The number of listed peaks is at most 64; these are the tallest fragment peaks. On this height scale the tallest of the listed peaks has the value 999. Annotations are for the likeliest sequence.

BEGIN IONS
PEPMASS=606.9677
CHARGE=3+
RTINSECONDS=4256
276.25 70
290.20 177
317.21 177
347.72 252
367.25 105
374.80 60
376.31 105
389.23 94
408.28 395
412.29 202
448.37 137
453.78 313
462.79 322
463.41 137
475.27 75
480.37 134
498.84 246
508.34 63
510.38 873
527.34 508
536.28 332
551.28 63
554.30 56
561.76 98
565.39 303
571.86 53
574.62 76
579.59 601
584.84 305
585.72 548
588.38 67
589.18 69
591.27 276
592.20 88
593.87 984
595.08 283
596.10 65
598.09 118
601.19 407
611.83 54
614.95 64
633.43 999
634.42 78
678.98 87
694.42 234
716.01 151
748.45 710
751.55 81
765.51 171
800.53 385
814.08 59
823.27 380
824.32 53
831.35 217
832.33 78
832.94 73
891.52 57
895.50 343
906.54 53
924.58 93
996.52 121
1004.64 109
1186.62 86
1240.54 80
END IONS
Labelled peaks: 290.20 [y2], 389.23 [y3], 536.28 [y4], 633.43 [y5], 317.21 [y5^2], 748.45 [y6], 374.80 [y6^2], 895.50 [y7], 448.37 [y7^2], 996.52 [y8], 498.84 [y8^2], 1240.54 [y10], 367.25 [b1], 480.37 [b2], 579.59 [b3], 694.42 [b4], 347.72 [b4^2], 412.29 [b5^2], 924.58 [b6], 462.79 [b6^2], 1186.62 [b8], 593.87 [b8^2], 716.01 [b10^2], 765.51 [b11^2], 823.27 [b12^2], 554.30 [y9-H2O^2], 611.83 [y10-H2O^2], 906.54 [b6-H2O], 453.78 [b6-H2O^2], 527.34 [b7-H2O^2], 584.84 [b8-H2O^2], 814.08 [b12-H2O^2], 601.19 [parent-H2O^3], 634.42 [y5+i]
Leading candidate: (+229.16)-HLVDETM(+15.99)DPFVDR
Match confidence: 99%
Other contenders: none found
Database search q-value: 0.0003 | Organism: Homo sapiens | Observed mass: 1817.881 Da

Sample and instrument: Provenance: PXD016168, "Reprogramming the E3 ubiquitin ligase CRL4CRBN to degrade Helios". The sample was taken from Homo sapiens. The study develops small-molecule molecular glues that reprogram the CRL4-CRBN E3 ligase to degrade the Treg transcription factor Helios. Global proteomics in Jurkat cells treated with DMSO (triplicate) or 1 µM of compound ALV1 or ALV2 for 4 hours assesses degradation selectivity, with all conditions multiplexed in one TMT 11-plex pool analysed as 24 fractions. Sample conditions: run type: fraction series; strain: Jurkat; material: cells; health: T-cell acute lymphoblastic leukemia cell line; time: 4 hours; tmt channels: vehicle (DMSO) x3, ALV1 1 µM, ALV2 1 µM; fraction: 13. Digested with trypsin. Fragment spectra were generated by CID and measured on Orbitrap Fusion Lumos. Fragment m/z values are accurate only to about 0.5.